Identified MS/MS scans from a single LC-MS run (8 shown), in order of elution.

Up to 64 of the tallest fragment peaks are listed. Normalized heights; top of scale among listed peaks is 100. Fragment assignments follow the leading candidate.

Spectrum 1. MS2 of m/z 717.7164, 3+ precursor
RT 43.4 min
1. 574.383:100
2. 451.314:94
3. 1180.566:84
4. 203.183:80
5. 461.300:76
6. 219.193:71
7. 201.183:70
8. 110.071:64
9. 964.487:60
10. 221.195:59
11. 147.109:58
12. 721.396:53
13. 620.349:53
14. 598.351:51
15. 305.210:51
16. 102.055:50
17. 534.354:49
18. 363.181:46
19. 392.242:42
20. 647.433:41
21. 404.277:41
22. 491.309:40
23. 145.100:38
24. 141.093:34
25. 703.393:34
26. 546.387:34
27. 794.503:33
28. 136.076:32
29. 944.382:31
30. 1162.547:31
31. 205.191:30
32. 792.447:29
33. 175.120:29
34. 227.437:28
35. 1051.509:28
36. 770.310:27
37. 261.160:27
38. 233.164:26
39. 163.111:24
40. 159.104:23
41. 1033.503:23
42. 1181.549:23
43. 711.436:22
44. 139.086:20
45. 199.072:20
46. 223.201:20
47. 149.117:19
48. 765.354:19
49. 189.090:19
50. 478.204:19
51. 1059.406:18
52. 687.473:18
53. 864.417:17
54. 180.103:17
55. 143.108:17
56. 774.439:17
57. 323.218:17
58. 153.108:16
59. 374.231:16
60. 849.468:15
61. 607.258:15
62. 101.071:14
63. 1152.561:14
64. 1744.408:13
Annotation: 451.314 = y1, 598.351 = y2, 711.436 = y3, 392.242 = b1, 491.309 = b2, 620.349 = b3, 721.396 = b4, 792.447 = b5, 849.468 = b6, 964.487 = b7, 1051.509 = b8, 1180.566 = b9, 534.354 = y2-CH4SO, 647.433 = y3-CH4SO, 794.503 = y4-CH4SO, 703.393 = b4-H2O, 774.439 = b5-H2O, 1033.503 = b8-H2O, 1162.547 = b9-H2O, 1152.561 = a9, 102.055 = immonium E, 305.210 = intact tag
Likeliest peptide: [iTRAQ8plex]-SVETAGDSELFLM[Oxidation]K[iTRAQ8plex] (confident)
Mass error: -5.4 ppm

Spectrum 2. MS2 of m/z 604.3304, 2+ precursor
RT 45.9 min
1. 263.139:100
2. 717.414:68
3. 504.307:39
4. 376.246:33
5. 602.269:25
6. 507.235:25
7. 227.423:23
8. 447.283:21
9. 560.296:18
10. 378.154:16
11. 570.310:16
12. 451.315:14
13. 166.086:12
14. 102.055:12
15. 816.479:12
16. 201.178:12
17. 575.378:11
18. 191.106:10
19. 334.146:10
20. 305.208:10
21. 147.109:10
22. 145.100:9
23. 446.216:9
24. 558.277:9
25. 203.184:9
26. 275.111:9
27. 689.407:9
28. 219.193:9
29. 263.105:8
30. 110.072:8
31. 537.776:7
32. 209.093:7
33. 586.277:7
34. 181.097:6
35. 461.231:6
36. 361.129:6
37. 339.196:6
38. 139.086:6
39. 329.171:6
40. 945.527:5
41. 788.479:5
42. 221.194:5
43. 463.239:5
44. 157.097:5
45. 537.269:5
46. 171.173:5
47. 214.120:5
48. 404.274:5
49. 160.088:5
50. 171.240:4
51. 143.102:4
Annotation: 166.086 = y1, 263.139 = y2, 376.246 = b1, 447.283 = b2, 504.307 = b3, 717.414 = b5, 816.479 = b6, 945.527 = b7, 157.097 = int(GV), 102.055 = immonium E, 305.208 = intact tag
Likeliest peptide: [iTRAQ8plex]-AAGVNVEPF (confident)
Mass error: -7.4 ppm

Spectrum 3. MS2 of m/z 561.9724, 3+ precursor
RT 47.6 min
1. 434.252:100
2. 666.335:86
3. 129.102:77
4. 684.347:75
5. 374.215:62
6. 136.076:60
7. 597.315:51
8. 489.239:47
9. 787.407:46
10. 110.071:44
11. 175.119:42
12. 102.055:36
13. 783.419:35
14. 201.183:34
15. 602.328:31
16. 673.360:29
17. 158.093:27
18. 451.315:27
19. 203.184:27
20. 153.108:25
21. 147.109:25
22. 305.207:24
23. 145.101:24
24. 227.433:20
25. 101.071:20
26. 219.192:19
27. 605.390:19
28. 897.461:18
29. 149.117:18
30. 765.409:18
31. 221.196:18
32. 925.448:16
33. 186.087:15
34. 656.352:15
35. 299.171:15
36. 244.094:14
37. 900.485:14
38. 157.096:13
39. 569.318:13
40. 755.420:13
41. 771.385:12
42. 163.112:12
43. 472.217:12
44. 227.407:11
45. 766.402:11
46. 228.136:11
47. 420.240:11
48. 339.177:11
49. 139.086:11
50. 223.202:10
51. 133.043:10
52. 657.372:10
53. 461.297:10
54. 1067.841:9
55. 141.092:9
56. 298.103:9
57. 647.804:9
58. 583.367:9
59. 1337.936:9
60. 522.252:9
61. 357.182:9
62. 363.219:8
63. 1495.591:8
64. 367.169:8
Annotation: 175.119 = y1, 374.215 = y3, 489.239 = y4, 602.328 = y5, 673.360 = y6, 787.407 = y7, 900.485 = y8, 434.252 = b1, 597.315 = b2, 684.347 = b3, 783.419 = b4, 158.093 = y1-NH3, 357.182 = y3-NH3, 472.217 = y4-NH3, 666.335 = b3-H2O, 765.409 = b4-H2O, 569.318 = a2, 656.352 = a3, 755.420 = a4, 186.087 = int(NA), 228.136 = int(LN), 299.171 = int(LNA), 101.071 = immonium Q, 102.055 = immonium E, 136.076 = immonium Y
Likeliest peptide: [iTRAQ8plex]-EYSVLNAIDQAR isolated at M+1 (confident)

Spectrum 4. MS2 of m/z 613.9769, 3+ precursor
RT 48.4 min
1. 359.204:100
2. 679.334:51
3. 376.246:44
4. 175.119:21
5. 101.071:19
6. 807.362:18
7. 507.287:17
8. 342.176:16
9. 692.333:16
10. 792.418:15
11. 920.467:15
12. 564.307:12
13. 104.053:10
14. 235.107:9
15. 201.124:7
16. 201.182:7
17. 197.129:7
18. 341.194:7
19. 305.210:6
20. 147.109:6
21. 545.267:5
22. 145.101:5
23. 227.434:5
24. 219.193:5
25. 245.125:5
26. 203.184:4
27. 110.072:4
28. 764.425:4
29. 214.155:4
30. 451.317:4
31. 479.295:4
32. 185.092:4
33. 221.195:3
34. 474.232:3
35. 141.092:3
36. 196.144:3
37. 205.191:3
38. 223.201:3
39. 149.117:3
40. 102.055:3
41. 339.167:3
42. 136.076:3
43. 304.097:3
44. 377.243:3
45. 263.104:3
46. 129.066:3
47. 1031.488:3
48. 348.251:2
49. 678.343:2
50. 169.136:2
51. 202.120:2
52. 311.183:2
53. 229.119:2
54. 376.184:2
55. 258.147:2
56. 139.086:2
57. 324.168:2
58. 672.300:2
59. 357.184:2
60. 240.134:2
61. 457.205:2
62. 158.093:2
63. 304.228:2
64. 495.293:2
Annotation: 175.119 = y1, 359.204 = y3, 474.232 = y4, 545.267 = y5, 692.333 = y6, 807.362 = y7, 376.246 = b1, 507.287 = b2, 564.307 = b3, 679.334 = b4, 792.418 = b5, 920.467 = b6, 158.093 = y1-NH3, 245.125 = y2-NH3, 341.194 = y3-H2O, 342.176 = y3-NH3, 457.205 = y4-NH3, 1031.488 = y9-NH3, 348.251 = a1, 479.295 = a2, 764.425 = a5, 185.092 = int(PS), 201.124 = int(N[Deamidated]L-CO), 229.119 = int(N[Deamidated]L), 304.097 = int(MGN[Deamidated]), 376.184 = int(IDF), 101.071 = immonium Q, 104.053 = immonium M, 305.210 = intact tag
Likeliest peptide: [iTRAQ8plex]-AMGN[Deamidated]LQIDFADPSR (confident)
Mass error: -2.8 ppm

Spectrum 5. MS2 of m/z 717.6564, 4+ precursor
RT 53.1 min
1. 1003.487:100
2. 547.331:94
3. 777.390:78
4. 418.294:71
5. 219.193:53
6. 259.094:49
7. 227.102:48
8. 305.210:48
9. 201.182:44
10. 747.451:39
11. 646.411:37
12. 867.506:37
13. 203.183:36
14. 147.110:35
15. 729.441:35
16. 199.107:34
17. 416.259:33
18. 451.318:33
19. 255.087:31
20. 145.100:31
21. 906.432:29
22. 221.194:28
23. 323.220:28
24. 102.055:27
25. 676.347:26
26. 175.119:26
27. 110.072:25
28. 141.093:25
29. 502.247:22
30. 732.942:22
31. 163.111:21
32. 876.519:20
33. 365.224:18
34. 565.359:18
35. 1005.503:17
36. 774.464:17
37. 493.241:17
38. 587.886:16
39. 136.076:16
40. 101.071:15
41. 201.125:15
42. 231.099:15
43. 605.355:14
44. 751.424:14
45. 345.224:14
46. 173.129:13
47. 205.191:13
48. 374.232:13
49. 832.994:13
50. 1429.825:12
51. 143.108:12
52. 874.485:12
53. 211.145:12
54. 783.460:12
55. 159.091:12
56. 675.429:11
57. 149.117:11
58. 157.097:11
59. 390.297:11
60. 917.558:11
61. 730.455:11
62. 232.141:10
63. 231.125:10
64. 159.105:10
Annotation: 175.119 = y1, 232.141 = y2, 345.224 = y3, 416.259 = y4, 676.347 = y6, 777.390 = y7, 906.432 = y8, 1003.487 = y9, 502.247 = y9 2+, 418.294 = b1, 547.331 = b2, 646.411 = b3, 747.451 = b4, 917.558 = b6, 675.429 = b7 2+, 732.942 = b8 2+, 783.460 = b9 2+, 832.994 = b10 2+, 876.519 = b11 2+, 493.241 = y9-H2O 2+, 729.441 = b4-H2O, 774.464 = b9-H2O 2+, 867.506 = b11-H2O 2+, 390.297 = a1, 173.129 = int(VT-CO), 199.107 = int(PE-CO), 201.125 = int(VT), 211.145 = int(LP), 227.102 = int(PE), 231.099 = int(ET), 605.355 = int(GK[iTRAQ8plex]D), 102.055 = immonium E, 305.210 = intact tag
Likeliest peptide: [iTRAQ8plex]-IEVTLGK[iTRAQ8plex]DTVSLPETEMALGR (confident)
Mass error: +1.0 ppm

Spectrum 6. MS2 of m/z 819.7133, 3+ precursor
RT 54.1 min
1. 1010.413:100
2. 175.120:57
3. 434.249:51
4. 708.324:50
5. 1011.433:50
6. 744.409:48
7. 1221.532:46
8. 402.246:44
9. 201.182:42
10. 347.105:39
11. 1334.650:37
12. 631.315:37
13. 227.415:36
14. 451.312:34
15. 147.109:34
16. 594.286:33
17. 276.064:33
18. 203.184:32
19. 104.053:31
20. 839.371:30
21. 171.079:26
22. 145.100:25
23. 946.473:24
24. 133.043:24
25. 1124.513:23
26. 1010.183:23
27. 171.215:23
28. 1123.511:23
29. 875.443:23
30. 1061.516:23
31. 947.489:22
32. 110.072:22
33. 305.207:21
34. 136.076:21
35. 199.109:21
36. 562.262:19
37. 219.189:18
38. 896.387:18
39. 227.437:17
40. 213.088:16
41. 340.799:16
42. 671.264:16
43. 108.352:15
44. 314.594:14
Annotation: 175.120 = y1, 402.246 = y3, 631.315 = y5, 744.409 = y6, 875.443 = y7, 946.473 = y8, 1061.516 = y9, 1221.532 = y10, 434.249 = b1, 594.286 = b2, 708.324 = b3, 839.371 = b4, 896.387 = b5, 1123.511 = b7, 104.053 = immonium M, 133.043 = immonium C(cam), 1124.513 = b7 M+1
Likeliest peptide: [iTRAQ8plex]-EC[Carbamidomethyl]NMGNLIC[Carbamidomethyl]DAMINN[Deamidated]NLR (fairly confident)
Mass error: -1.7 ppm

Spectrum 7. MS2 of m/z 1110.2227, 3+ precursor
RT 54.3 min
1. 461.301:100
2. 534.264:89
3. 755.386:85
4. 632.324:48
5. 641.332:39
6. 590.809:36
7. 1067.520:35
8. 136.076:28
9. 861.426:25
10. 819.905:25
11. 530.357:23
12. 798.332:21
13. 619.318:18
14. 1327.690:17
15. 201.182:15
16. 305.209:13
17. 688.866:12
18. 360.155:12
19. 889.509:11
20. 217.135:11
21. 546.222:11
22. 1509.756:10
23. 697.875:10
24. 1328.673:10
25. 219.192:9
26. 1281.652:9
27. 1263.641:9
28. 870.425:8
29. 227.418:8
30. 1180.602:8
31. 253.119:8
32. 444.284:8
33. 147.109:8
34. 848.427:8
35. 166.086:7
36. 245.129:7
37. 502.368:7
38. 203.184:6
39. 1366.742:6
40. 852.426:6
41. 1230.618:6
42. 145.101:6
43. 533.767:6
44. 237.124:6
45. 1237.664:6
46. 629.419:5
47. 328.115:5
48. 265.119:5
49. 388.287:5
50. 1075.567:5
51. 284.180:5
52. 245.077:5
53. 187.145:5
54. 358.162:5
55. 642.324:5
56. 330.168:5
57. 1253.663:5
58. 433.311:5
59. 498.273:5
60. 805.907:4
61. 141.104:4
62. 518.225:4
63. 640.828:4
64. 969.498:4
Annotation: 166.086 = y1, 253.119 = y2, 798.332 = y7, 1230.618 = y8, 1327.690 = y9, 1067.520 = b6, 534.264 = b6 2+, 1180.602 = b7, 590.809 = b7 2+, 1281.652 = b8, 641.332 = b8 2+, 697.875 = b9 2+, 1509.756 = b10, 755.386 = b10 2+, 819.905 = b11 2+, 870.425 = b12 2+, 848.427 = b4-NH3, 1263.641 = b8-H2O, 632.324 = b8-H2O 2+, 688.866 = b9-H2O 2+, 861.426 = b12-H2O 2+, 433.311 = a1, 1253.663 = a8, 217.135 = int(PF-CO), 237.124 = int(TY-CO), 245.077 = int(DE), 245.129 = int(PF), 265.119 = int(TY), 330.168 = int(DLT), 358.162 = int(LDE), 360.155 = int(PFD), 502.368 = int(PK[iTRAQ8plex]-CO), 530.357 = int(PK[iTRAQ8plex]), 546.222 = int(PFDGE), 889.509 = int(PK[iTRAQ8plex]PFD), 136.076 = immonium Y
Likeliest peptide: [iTRAQ8plex]-RPC[Carbamidomethyl]FSDLTLDETYVPK[iTRAQ8plex]PFDGESF (confident)
Mass error: -3.6 ppm

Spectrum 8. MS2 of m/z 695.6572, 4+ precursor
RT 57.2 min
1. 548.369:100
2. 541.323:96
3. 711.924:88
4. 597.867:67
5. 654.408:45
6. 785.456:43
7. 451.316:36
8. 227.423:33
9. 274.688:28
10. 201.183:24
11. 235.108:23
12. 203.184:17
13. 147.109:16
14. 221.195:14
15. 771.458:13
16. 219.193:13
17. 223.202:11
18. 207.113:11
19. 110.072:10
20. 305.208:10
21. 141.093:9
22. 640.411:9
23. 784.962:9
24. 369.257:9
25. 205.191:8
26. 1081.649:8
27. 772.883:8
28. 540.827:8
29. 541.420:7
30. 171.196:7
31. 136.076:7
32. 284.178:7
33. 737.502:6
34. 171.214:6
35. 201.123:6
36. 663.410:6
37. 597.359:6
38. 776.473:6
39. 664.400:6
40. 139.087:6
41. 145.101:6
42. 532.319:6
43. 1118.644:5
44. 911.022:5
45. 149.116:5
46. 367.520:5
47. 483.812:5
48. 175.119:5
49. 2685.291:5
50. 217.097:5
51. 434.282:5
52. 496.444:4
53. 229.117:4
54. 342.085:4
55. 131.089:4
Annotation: 451.316 = y1, 548.369 = y2, 274.688 = y2 2+, 776.473 = y4, 737.502 = b1, 369.257 = b1 2+, 483.812 = b4 2+, 1081.649 = b5, 541.323 = b5 2+, 597.867 = b6 2+, 654.408 = b7 2+, 711.924 = b8 2+, 785.456 = b9 2+, 532.319 = b5-H2O 2+, 201.123 = int(LS), 207.113 = int(SF-CO), 217.097 = int(SF-H2O), 229.117 = int(DL), 235.108 = int(SF)
Likeliest peptide: [iTRAQ8plex]-K[iTRAQ8plex]AGTDLLN[Deamidated]FLSSFIDPK[iTRAQ8plex] (fairly confident) or [iTRAQ8plex]-K[iTRAQ8plex]AGTDLLNFLSSFIDPK[iTRAQ8plex] isolated at M+1 (doubtful)
Either deamidation, or the instrument picked a heavier isotope.
Mass error: +2.2 ppm

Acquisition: The biological source of the sample is Capra hircus. For digestion, trypsin was used. Acquired on Q Exactive HF.